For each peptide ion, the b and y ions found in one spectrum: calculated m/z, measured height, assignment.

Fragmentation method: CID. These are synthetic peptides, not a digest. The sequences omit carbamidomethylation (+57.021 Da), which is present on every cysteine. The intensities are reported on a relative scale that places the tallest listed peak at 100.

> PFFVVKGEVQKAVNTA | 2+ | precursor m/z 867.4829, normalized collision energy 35
[392.197, 15] (b3)
[475.251, 1] (y5)
[480.261, 2] (y9^2)
[491.265, 19] (b4)
[566.313, 2] (b10^2)
[572.820, 2] (y11^2)
[590.334, 17] (b5)
[603.346, 7] (y6)
[622.354, 1] (y12^2)
[630.361, 4] (b11^2)
[665.880, 12] (b12^2)
[671.888, 6] (y13^2)
[715.414, 41] (b13^2)
[718.429, 10] (b6)
[731.405, 6] (y7)
[745.422, 9] (y14^2)
[772.435, 33] (b14^2)
[775.450, 7] (b7)
[818.956, 7] (y15^2)
[822.959, 100] (b15^2)
[830.473, 9] (y8)
[904.493, 11] (b8)
[959.516, 4] (y9)
[1003.561, 10] (b9)
[1016.537, 26] (y10)
[1131.620, 12] (b10)
[1144.632, 15] (y11)
[1243.700, 8] (y12)
[1259.715, 9] (b11)
[1330.752, 5] (b12)
[1342.769, 2] (y13)
[1429.820, 10] (b13)
[1489.837, 3] (y14)

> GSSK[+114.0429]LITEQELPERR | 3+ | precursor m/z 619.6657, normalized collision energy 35
[279.161, 2] (y4^2)
[331.220, 3] (y2)
[335.703, 7] (y5^2)
[464.254, 11] (y7^2)
[474.231, 3] (b4)
[528.775, 6] (y8^2)
[557.315, 3] (y4)
[579.299, 41] (y9^2)
[587.315, 7] (b5)
[594.299, 4] (b10^2)
[635.841, 68] (y10^2)
[670.399, 1] (y5)
[692.383, 100] (y11^2)
[700.399, 5] (b6)
[799.442, 1] (y6)
[801.446, 1] (b7)
[813.452, 32] (y12^2)
[841.939, 1] (b14^2)
[856.968, 16] (y13^2)
[930.489, 1] (b8)
[1526.770, 1] (b13)

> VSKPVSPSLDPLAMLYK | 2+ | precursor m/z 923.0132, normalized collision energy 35
[310.176, 4] (y2)
[315.203, 4] (b3)
[412.255, 7] (b4)
[423.260, 7] (y3)
[475.754, 2] (y8^2)
[511.324, 6] (b5)
[532.296, 1] (y9^2)
[554.301, 6] (y4)
[575.812, 2] (y10^2)
[598.356, 18] (b6)
[624.339, 4] (y11^2)
[625.338, 5] (y5)
[646.366, 1] (b13^2)
[667.855, 3] (y12^2)
[695.409, 2] (b7)
[711.887, 2] (b14^2)
[717.389, 2] (y13^2)
[738.422, 1] (y6)
[765.915, 42] (y14^2)
[768.429, 3] (b15^2)
[782.441, 2] (b8)
[829.963, 57] (y15^2)
[835.475, 80] (y7)
[849.960, 3] (b16^2)
[873.479, 10] (y16^2)
[895.525, 7] (b9)
[950.502, 11] (y8)
[1010.552, 48] (b10)
[1063.586, 4] (y9)
[1150.618, 6] (y10)
[1220.688, 3] (b12)
[1247.670, 100] (y11)
[1291.726, 6] (b13)
[1334.702, 42] (y12)
[1422.766, 6] (b14)
[1433.771, 7] (y13)
[1530.824, 95] (y14)
[1535.850, 8] (b15)
[1698.913, 3] (b16)

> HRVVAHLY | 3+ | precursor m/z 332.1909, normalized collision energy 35
[182.081, 41] (y1)
[246.656, 1] (b4^2)
[294.167, 2] (b2)
[295.165, 26] (y2)
[301.668, 1] (y5^2)
[350.704, 100] (b6^2)
[351.203, 36] (y6^2)
[393.236, 28] (b3)
[407.246, 92] (b7^2)
[492.304, 2] (b4)
[563.341, 7] (b5)
[700.400, 2] (b6)